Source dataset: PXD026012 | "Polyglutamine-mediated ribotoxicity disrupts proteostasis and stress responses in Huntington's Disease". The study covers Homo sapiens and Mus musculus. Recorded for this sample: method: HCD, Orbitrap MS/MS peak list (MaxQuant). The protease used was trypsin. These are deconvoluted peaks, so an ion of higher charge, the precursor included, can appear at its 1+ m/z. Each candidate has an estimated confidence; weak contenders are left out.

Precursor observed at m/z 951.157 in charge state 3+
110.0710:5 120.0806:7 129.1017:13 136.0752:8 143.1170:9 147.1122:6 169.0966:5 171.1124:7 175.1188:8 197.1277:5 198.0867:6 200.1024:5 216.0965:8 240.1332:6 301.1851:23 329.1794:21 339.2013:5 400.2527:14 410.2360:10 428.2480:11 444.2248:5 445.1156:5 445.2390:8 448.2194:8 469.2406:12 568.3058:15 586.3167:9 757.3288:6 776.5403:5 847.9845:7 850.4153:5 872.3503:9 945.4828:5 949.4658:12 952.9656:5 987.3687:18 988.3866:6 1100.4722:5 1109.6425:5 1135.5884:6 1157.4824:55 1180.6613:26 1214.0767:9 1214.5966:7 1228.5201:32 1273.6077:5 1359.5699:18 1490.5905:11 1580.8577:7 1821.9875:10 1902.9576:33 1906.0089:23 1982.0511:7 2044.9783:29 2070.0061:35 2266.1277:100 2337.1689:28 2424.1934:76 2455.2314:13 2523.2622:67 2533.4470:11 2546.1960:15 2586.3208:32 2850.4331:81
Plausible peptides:
  GTGIVSAPVPKKLLMMAGIDDC[Carbamidomethyl]YTSAR [0.99]
Mods: carbamidomethylation on C22; Formula: C123H207N33O38S3; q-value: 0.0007; Precursor neutral mass: 2850.449 Da
Annotation: 175.1188: y1 | 757.3288: y6 | 872.3503: y7 | 1157.4824: y10 | 1228.5201: y11 | 1359.5699: y12 | 1490.5905: y13 | 2070.0061: y18 | 2266.1277: y20 | 2337.1689: y21 | 2424.1934: y22 | 2523.2622: y23 | 216.0965: b3 | 329.1794: b4 | 428.2480: b5 | 586.3167: b7 | 847.9845: b17++ | 198.0867: b3-H2O | 410.2360: b5-H2O | 568.3058: b7-H2O | 301.1851: a4 | 400.2527: a5 | 945.4828: parent-NH3+++ | 143.1170: int. GI-CO | 169.0966: int. AP | 171.1124: int. GI | 197.1277: int. PV | 136.0752: imm. Y